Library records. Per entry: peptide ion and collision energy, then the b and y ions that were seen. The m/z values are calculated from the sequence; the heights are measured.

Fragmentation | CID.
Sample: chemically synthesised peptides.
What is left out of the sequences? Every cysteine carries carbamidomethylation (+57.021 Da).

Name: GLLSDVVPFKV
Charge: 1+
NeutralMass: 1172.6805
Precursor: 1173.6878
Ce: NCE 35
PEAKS
Mz = 1056.609; int = 100; id = b10
Mz = 490.302; int = 79; id = y4
Mz = 589.371; int = 29; id = y5
Mz = 688.439; int = 20; id = y6
Mz = 585.324; int = 19; id = b6
Mz = 684.393; int = 14; id = b7
Mz = 1003.582; int = 8; id = y9
Mz = 486.256; int = 7; id = b5
Mz = 890.498; int = 7; id = y8
Mz = 928.514; int = 7; id = b9
Mz = 803.466; int = 6; id = y7
Mz = 781.445; int = 3; id = b8
Mz = 393.250; int = 2; id = y3
Mz = 371.229; int = 1; id = b4

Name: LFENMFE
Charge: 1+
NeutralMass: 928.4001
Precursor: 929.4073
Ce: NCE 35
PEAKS
Mz = 782.354; int = 100; id = b6
Mz = 635.286; int = 89; id = b5
Mz = 669.255; int = 17; id = y5
Mz = 504.245; int = 15; id = b4
Mz = 540.212; int = 8; id = y4
Mz = 390.202; int = 4; id = b3
Mz = 426.169; int = 3; id = y3
Mz = 295.129; int = 2; id = y2
Mz = 816.323; int = 2; id = y6

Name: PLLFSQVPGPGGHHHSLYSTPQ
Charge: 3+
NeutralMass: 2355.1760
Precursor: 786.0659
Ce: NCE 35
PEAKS
Mz = 1006.510; int = 100; id = b19^2
Mz = 1073.527; int = 95; id = y20^2
Mz = 943.451; int = 66; id = y18^2
Mz = 962.995; int = 60; id = b18^2
Mz = 709.334; int = 47; id = y13^2
Mz = 345.177; int = 37; id = y3
Mz = 1016.985; int = 36; id = y19^2
Mz = 737.845; int = 25; id = y14^2
Mz = 882.508; int = 18; id = b8
Mz = 324.228; int = 17; id = b3
Mz = 432.209; int = 14; id = y4
Mz = 471.297; int = 14; id = b4
Mz = 686.387; int = 14; id = b6
Mz = 835.905; int = 14; id = y16^2
Mz = 558.329; int = 13; id = b5
Mz = 881.463; int = 13; id = b17^2
Mz = 899.935; int = 10; id = y17^2
Mz = 1130.069; int = 10; id = y21^2
Mz = 708.356; int = 8; id = y6
Mz = 712.875; int = 8; id = b14^2
Mz = 1057.034; int = 8; id = b20^2
Mz = 932.447; int = 6; id = y8
Mz = 595.272; int = 3; id = y5
Mz = 603.786; int = 3; id = y10^2
Mz = 795.388; int = 3; id = y7
Mz = 824.921; int = 3; id = b16^2
Mz = 939.530; int = 3; id = b9
Mz = 1069.506; int = 3; id = y9
Mz = 1571.735; int = 3; id = y15
Mz = 644.346; int = 2; id = b13^2
Mz = 1093.604; int = 2; id = b11
Mz = 466.727; int = 1; id = y8^2
Mz = 535.257; int = 1; id = y9^2
Mz = 632.297; int = 1; id = y11^2
Mz = 786.371; int = 1; id = y15^2
Mz = 1036.583; int = 1; id = b10
Mz = 1105.561; int = 1; id = b21^2
Mz = 1287.684; int = 1; id = b13

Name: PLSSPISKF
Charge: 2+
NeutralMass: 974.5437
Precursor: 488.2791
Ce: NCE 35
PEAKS
Mz = 810.472; int = 100; id = b8
Mz = 595.345; int = 97; id = b6
Mz = 381.213; int = 84; id = y3
Mz = 682.377; int = 61; id = b7
Mz = 166.086; int = 52; id = y1
Mz = 494.297; int = 29; id = y4
Mz = 294.181; int = 28; id = y2
Mz = 765.414; int = 18; id = y7
Mz = 405.740; int = 15; id = b8^2
Mz = 211.144; int = 6; id = b2
Mz = 591.350; int = 4; id = y5
Mz = 383.211; int = 3; id = y7^2
Mz = 439.753; int = 3; id = y8^2
Mz = 482.261; int = 3; id = b5
Mz = 678.382; int = 3; id = y6
Mz = 298.176; int = 2; id = b3
Mz = 339.695; int = 2; id = y6^2
Mz = 878.498; int = 2; id = y8
Mz = 385.208; int = 1; id = b4

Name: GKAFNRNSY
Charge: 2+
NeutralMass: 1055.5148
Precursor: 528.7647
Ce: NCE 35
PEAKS
Mz = 871.406; int = 100; id = y7
Mz = 800.369; int = 54; id = y6
Mz = 653.300; int = 28; id = y5
Mz = 438.228; int = 24; id = b8^2
Mz = 186.124; int = 22; id = b2
Mz = 404.229; int = 9; id = b4
Mz = 500.254; int = 9; id = y8^2
Mz = 257.161; int = 8; id = b3
Mz = 539.257; int = 7; id = y4
Mz = 394.712; int = 6; id = b7^2
Mz = 674.373; int = 6; id = b6
Mz = 788.416; int = 6; id = b7
Mz = 182.081; int = 5; id = y1
Mz = 269.113; int = 5; id = y2
Mz = 875.448; int = 3; id = b8
Mz = 383.156; int = 1; id = y3
Mz = 400.688; int = 1; id = y6^2
Mz = 518.272; int = 1; id = b5

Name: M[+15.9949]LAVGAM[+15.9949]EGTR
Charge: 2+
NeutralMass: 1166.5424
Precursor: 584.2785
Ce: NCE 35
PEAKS
Mz = 737.325; int = 100; id = y7
Mz = 836.393; int = 72; id = y8
Mz = 907.430; int = 41; id = y9
Mz = 332.164; int = 40; id = b3
Mz = 261.127; int = 37; id = b2
Mz = 431.232; int = 32; id = b4
Mz = 680.303; int = 9; id = y6
Mz = 333.188; int = 7; id = y3
Mz = 609.266; int = 7; id = y5
Mz = 462.231; int = 4; id = y4
Mz = 488.254; int = 4; id = b5
Mz = 835.369; int = 4; id = b8
Mz = 559.291; int = 3; id = b6
Mz = 418.700; int = 2; id = y8^2
Mz = 454.219; int = 2; id = y9^2
Mz = 706.326; int = 2; id = b7
Mz = 892.390; int = 2; id = b9
Mz = 993.438; int = 2; id = b10
Mz = 1020.514; int = 2; id = y10

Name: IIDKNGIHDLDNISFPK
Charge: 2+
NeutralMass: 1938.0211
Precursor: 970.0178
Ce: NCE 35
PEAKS
Mz = 1185.590; int = 100; id = y10
Mz = 799.420; int = 91; id = y14^2
Mz = 705.393; int = 78; id = y6
Mz = 1234.643; int = 62; id = b11
Mz = 933.504; int = 53; id = y8
Mz = 1355.695; int = 53; id = y12
Mz = 1695.870; int = 53; id = b15
Mz = 848.439; int = 52; id = b15^2
Mz = 1048.531; int = 45; id = y9
Mz = 1469.738; int = 45; id = y13
Mz = 1006.532; int = 40; id = b9
Mz = 856.934; int = 38; id = y15^2
Mz = 891.505; int = 34; id = b8
Mz = 754.446; int = 28; id = b7
Mz = 1461.770; int = 26; id = b13
Mz = 820.420; int = 24; id = y7
Mz = 478.266; int = 22; id = y4
Mz = 1548.802; int = 22; id = b14
Mz = 735.373; int = 16; id = y13^2
Mz = 1298.674; int = 16; id = y11
Mz = 584.340; int = 12; id = b5
Mz = 1119.616; int = 12; id = b10
Mz = 391.234; int = 10; id = y3
Mz = 641.362; int = 10; id = b6
Mz = 1792.923; int = 10; id = b16
Mz = 731.388; int = 9; id = b13^2
Mz = 913.476; int = 9; id = y16^2
Mz = 591.350; int = 7; id = y5
Mz = 896.965; int = 7; id = b16^2
Mz = 1348.686; int = 7; id = b12
Mz = 446.256; int = 5; id = b8^2
Mz = 470.297; int = 5; id = b4
Mz = 674.846; int = 5; id = b12^2
Mz = 678.351; int = 5; id = y12^2
Mz = 774.904; int = 5; id = b14^2
Mz = 342.202; int = 3; id = b3
Mz = 524.769; int = 3; id = y9^2
Mz = 593.299; int = 3; id = y10^2
Mz = 649.841; int = 3; id = y11^2
Mz = 617.825; int = 2; id = b11^2
Mz = 1712.860; int = 2; id = y15